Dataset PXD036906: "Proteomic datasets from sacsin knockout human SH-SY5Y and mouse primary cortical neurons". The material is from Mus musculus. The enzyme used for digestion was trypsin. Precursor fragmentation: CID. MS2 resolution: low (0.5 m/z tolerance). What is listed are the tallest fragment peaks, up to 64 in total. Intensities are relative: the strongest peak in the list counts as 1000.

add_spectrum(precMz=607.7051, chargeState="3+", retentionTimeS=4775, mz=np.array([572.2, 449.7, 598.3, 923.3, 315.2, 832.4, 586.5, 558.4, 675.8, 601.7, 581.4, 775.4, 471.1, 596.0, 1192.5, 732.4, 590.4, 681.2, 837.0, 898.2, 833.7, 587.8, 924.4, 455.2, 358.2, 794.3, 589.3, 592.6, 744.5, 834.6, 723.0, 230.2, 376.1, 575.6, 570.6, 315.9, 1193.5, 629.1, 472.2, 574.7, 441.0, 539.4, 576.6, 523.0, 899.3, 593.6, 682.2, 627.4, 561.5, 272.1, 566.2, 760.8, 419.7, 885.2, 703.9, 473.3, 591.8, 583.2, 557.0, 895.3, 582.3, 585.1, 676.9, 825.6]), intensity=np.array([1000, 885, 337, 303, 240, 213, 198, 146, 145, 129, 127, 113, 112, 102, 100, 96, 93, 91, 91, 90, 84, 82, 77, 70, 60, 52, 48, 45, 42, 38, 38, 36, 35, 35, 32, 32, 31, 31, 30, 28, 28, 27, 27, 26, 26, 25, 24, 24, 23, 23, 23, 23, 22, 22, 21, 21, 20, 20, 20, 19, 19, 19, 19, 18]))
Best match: [TMT6plex]-QLPILEPGDK[TMT6plex]PR
Certainty: 99%
Modifications: a TMT 6/10/11-plex tag on the N-terminus and a TMT 6/10/11-plex tag on K10
Formula: C77[13C]8H143N19[15N]2O22
Bond coverage: 9 of 11
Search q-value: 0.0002
From protein: Rab9 effector protein with kelch motifs (Rabepk, Q8VCH5)
Residues: 11-22
Protein's organism: Mus musculus
Measured neutral mass: 1820.093 Da
Order not fixed by the main ion series: P7-G8, P11-R12
Ions assigned: y6++ = 449.7, b6 = 923.3, y3++ = 315.2, y10++ = 675.8, parent-H2O+++ = 601.7, b10++ = 775.4, b2 = 471.1, b9 = 1192.5, y11++ = 732.4, b4 = 681.2, y6 = 898.2, b9-H2O++ = 587.8, b6 M+1 = 924.4, b1 = 358.2, b5 = 794.3, y8++ = 570.6, b9 M+1 = 1193.5, b2 M+1 = 472.2, b8++ = 539.4, y6 M+1 = 899.3, b4 M+1 = 682.2, y9++ = 627.4, y2 = 272.1